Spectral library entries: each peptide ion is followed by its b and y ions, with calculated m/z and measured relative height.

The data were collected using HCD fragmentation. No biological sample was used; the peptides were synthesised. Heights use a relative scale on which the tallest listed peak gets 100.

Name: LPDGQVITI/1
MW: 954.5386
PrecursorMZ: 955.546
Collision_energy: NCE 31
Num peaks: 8
211.144 5 b(2)
233.150 4 y(2)
383.193 7 b(4)
511.251 47 b(5)
610.320 100 b(6)
723.404 34 b(7)
824.451 11 b(8)
842.462 29 y(8)

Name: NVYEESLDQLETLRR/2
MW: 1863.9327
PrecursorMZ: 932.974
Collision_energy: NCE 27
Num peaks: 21
175.119 26 y(1)
214.119 17 b(2)
377.182 7 b(3)
458.272 33 y(7)++
506.225 10 b(4)
515.786 5 y(8)++
545.352 17 y(4)
615.844 28 y(10)++
635.267 11 b(5)
680.365 25 y(11)++
722.299 8 b(6)
826.418 17 y(13)++
835.383 5 b(7)
875.952 3 y(14)++
915.537 100 y(7)
950.410 36 b(8)
1030.564 3 y(8)
1191.553 5 b(10)
1230.680 4 y(10)
1320.595 5 b(11)
1690.828 14 b(14)

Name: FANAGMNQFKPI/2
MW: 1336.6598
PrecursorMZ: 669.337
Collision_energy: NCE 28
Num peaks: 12
219.113 20 b(2)
229.155 100 y(2)
333.156 28 b(3)
357.250 18 y(3)
404.193 7 b(4)
746.420 9 y(6)
834.356 5 b(8)
934.482 30 y(8)
981.425 6 b(9)
1005.519 13 y(9)
1109.520 7 b(10)
1119.562 19 y(10)

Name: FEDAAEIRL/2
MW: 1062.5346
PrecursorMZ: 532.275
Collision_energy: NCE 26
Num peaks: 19
132.102 1 y(1)
277.118 50 b(2)
288.203 6 y(2)
301.187 1 y(5)++
336.706 1 y(6)++
392.145 23 b(3)
394.219 1 y(7)++
401.287 13 y(3)
458.740 1 y(8)++
463.182 6 b(4)
466.727 4 b(8)++
530.330 18 y(4)
534.219 3 b(5)
601.367 31 y(5)
663.262 2 b(6)
672.404 23 y(6)
776.346 1 b(7)
787.431 100 y(7)
916.473 15 y(8)

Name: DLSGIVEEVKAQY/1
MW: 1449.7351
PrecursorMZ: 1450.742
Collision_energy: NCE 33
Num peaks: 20
229.118 26 b(2)
310.140 10 y(2)
316.150 5 b(3)
373.172 54 b(4)
381.177 7 y(3)
486.256 100 b(5)
509.272 100 y(4)
585.324 49 b(6)
608.340 36 y(5)
714.367 49 b(7)
737.383 15 y(6)
843.409 61 b(8)
866.425 13 y(7)
942.478 24 b(9)
965.494 6 y(8)
1070.573 4 b(10)
1135.599 2 y(10)
1141.610 59 b(11)
1269.668 20 b(12)
1335.715 2 y(12)